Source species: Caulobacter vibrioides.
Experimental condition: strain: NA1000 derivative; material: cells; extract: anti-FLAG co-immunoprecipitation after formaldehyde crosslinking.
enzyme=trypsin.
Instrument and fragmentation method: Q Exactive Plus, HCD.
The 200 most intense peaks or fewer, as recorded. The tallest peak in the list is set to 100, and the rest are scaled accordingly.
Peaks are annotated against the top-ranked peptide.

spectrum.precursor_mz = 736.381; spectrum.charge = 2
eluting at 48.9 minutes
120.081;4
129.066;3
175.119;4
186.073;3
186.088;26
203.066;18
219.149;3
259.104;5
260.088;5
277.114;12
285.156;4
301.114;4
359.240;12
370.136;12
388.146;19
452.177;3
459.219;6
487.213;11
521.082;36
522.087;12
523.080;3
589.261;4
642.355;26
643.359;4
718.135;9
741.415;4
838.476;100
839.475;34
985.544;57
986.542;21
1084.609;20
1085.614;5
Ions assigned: 120.081 -> immonium F, 175.119 -> y(1), 186.088 -> internal GQ, 203.066 -> b(2), 260.088 -> b(3), 285.156 -> internal GQV, 301.114 -> internal DGQ, 359.240 -> y(3), 370.136 -> b(4)-H2O, 388.146 -> b(4), 459.219 -> a(5), 487.213 -> b(5), 642.355 -> y(6), 643.359 -> y(6) iso1, 741.415 -> y(7), 838.476 -> y(8), 839.475 -> y(8) iso1, 985.544 -> y(9), 986.542 -> y(9) iso1, 1084.609 -> y(10), 1085.614 -> y(10) iso1
Peptide candidates: {"SDGQVFPVPADLAR": "99%"}
Modifications: none; Calculated mass: 1470.7467 Da; Explained intensity: 81%; Measured neutral mass: 1470.747 Da; Residues whose order the peaks leave open: S1-D2, P9-D11, L12-A13